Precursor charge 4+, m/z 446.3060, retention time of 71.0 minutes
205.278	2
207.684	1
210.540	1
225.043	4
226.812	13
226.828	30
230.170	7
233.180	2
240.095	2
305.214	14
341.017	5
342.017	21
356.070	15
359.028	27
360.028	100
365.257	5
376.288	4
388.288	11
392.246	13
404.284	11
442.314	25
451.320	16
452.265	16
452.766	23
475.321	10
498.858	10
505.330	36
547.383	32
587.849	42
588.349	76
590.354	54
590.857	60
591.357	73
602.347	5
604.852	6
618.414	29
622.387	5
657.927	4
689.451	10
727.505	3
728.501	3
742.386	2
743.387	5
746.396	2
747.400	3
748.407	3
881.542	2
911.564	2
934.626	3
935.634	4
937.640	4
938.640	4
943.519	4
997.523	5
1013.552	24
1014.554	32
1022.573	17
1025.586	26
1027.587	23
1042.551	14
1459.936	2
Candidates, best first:
  [TMTpro]-SLLAPLK[TMTpro]K[TMTpro], almost certain
PTMs: a TMTpro tag on the N-terminus, a TMTpro tag on K7 and a TMTpro tag on K8
Monoisotopic mass: 1781.1960 Da
Precursor error: -0.6 ppm
Matched intensity: 19%
Backbone bonds with an ion: 7 of 7
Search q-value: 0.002
Stretches of unproven order: none
Peaks accounted for:
205.278	2 <?>
207.684	1 <?>
210.540	1 <?>
225.043	4 <?>
226.812	13 <?>
226.828	30 <?>
230.170	7 <?>
233.180	2 <?>
240.095	2 <?>
305.214	14 <cleaved tag>
341.017	5 <?>
342.017	21 <?>
356.070	15 <?>
359.028	27 <?>
360.028	100 <?>
365.257	5 <y4³⁺>
376.288	4 <?>
388.288	11 <?>
392.246	13 <b1>
404.284	11 <?>
442.314	25 <y2²⁺>
451.320	16 <y1>
452.265	16 <?>
452.766	23 <?>
475.321	10 <?>
498.858	10 <y3²⁺>
505.330	36 <b2>
547.383	32 <y4²⁺>
587.849	42 <?>
588.349	76 <?>
590.354	54 <?>
590.857	60 <?>
591.357	73 <?>
602.347	5 <?>
604.852	6 <?>
618.414	29 <b3>
622.387	5 <?>
657.927	4 <?>
689.451	10 <b4>
727.505	3 <?>
728.501	3 <?>
742.386	2 <?>
743.387	5 <?>
746.396	2 <?>
747.400	3 <?>
748.407	3 <?>
881.542	2 <?>
911.564	2 <?>
934.626	3 <?>
935.634	4 <?>
937.640	4 <?>
938.640	4 <?>
943.519	4 <?>
997.523	5 <?>
1013.552	24 <?>
1014.554	32 <?>
1022.573	17 <?>
1025.586	26 <?>
1027.587	23 <?>
1042.551	14 <?>
1459.936	2 <?>

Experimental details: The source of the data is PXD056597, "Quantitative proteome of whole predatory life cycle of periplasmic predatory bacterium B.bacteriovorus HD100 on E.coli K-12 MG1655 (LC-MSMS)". Sampled organism(s): Bdellovibrio bacteriovorus HD100. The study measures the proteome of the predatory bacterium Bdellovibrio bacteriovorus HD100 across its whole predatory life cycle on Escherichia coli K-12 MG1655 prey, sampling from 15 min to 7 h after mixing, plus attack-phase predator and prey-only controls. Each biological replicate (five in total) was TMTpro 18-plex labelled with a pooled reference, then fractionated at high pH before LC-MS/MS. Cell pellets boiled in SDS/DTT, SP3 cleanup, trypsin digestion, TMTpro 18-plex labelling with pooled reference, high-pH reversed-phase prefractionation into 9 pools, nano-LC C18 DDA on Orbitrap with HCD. Cleavage enzyme: trypsin. Mass spectrometer: Orbitrap Fusion Lumos.